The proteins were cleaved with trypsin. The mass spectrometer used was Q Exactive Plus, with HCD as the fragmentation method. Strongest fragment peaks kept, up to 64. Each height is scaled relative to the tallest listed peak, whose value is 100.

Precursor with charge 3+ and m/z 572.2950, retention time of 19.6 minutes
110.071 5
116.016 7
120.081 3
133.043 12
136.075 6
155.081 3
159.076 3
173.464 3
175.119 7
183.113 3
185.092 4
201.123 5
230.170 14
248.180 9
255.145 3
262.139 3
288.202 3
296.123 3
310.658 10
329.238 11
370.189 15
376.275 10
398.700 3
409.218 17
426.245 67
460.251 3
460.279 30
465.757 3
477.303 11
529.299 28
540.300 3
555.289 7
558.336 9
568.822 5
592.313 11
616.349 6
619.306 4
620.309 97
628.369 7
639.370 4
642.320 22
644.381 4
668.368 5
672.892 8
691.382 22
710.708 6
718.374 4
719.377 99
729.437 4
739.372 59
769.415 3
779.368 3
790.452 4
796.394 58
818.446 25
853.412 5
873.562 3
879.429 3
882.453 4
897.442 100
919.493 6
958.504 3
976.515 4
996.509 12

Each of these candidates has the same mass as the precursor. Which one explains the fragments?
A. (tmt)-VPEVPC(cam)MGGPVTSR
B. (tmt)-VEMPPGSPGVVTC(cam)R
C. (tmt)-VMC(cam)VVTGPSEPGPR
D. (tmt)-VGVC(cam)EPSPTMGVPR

Answer: C
b and y ions with a match: 3 for A, 2 for B, 17 for C and 3 for D.

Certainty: confident, 99%
Matched peaks:
m/z 175.119: y1
m/z 426.245: y4
m/z 555.289: y5
m/z 642.320: y6
m/z 739.372: y7
m/z 370.189: y7++
m/z 796.394: y8
m/z 398.700: y8++
m/z 897.442: y9
m/z 996.509: y10
m/z 329.238: b1
m/z 460.279: b2
m/z 620.309: b3
m/z 719.377: b4
m/z 818.446: b5
m/z 919.493: b6
m/z 976.515: b7
m/z 255.145: y2-NH3
m/z 409.218: y4-NH3
m/z 779.368: y8-NH3
m/z 879.429: y9-H2O
m/z 619.306: y12-H2O++
m/z 958.504: b7-H2O
m/z 592.313: a3
m/z 691.382: a4
m/z 790.452: a5
m/z 155.081: internal-GP
m/z 159.076: internal-TG
m/z 183.113: internal-VT-H2O
m/z 185.092: internal-PS
m/z 201.123: internal-VT
m/z 133.043: C(cam) immonium
m/z 230.170: intact tag